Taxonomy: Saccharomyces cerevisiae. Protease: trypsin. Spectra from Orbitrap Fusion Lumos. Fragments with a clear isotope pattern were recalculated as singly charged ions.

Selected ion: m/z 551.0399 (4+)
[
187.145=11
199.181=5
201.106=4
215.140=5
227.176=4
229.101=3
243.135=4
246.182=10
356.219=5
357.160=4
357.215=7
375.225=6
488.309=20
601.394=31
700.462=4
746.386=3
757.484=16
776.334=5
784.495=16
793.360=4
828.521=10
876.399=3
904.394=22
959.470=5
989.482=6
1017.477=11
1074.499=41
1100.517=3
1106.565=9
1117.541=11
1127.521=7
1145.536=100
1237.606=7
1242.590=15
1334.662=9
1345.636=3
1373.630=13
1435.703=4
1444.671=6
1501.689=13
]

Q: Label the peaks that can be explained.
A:
m/z 246.182: y2
m/z 375.225: y3
m/z 488.309: y4
m/z 601.394: y5
m/z 700.462: y6
m/z 757.484: y7
m/z 828.521: y8
m/z 776.334: b7
m/z 904.394: b8
m/z 1017.477: b9
m/z 1074.499: b10
m/z 1145.536: b11
m/z 1242.590: b12
m/z 1373.630: b13
m/z 1444.671: b14
m/z 1501.689: b15
m/z 357.215: y3-H2O
m/z 1127.521: b11-H2O
m/z 876.399: a8
m/z 989.482: a9
m/z 1117.541: a11
m/z 1345.636: a13
m/z 199.181: int(II-CO)
m/z 201.106: int(PM-CO)
m/z 215.140: int(IE-CO)
m/z 227.176: int(II)
m/z 229.101: int(PM)
m/z 243.135: int(IE)
m/z 356.219: int(IIE)
m/z 357.160: int(GAPM)

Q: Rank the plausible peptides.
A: ADVHDTHQIGAPMAGVIIEVK
Estimated probability: 99%
Other possibilities: none

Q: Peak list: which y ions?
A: y2, y3, y4, y5, y6, y7 and y8.

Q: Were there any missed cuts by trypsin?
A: No missed sites.